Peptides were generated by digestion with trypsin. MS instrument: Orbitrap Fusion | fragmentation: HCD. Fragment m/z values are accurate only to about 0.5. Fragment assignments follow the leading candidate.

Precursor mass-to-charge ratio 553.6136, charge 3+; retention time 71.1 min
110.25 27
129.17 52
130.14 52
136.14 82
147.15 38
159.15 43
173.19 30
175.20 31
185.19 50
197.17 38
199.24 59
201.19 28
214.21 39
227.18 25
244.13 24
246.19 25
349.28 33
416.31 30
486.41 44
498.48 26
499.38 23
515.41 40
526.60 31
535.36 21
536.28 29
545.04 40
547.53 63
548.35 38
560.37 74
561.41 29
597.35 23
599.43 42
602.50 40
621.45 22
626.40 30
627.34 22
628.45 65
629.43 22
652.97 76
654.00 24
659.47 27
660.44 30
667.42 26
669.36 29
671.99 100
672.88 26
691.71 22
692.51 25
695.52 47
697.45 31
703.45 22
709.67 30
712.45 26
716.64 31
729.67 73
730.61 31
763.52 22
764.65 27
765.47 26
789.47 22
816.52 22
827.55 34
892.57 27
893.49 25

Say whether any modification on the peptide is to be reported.
Yes, specifically oxidation on M7.

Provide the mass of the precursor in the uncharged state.
Using (m/z − 1.00728) × 3, the mass is 1657.819 Da.

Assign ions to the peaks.
147.15  y1 +K
349.28  y3 +AM
175.20  y3 2+
486.41  y4 +H
599.43  y5 +L
712.45  y6 +I
827.55  y7 +D
545.04  y9 2+ +NM[Oxidation]
602.50  y10 2+ +D
652.97  y11 2+ +T
709.67  y12 2+ +L
691.71  b12 2+
129.17  y1-H2O
667.42  b6-H2O
214.21  a2
110.25  immonium H

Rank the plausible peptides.
QLLTDNM[Oxidation]DILHAMK
Assignment confidence: 0.99

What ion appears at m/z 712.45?
It is y6 at m/z 712.45: the last 6 residues (ILHAMK), charge 1+.

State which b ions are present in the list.
b12.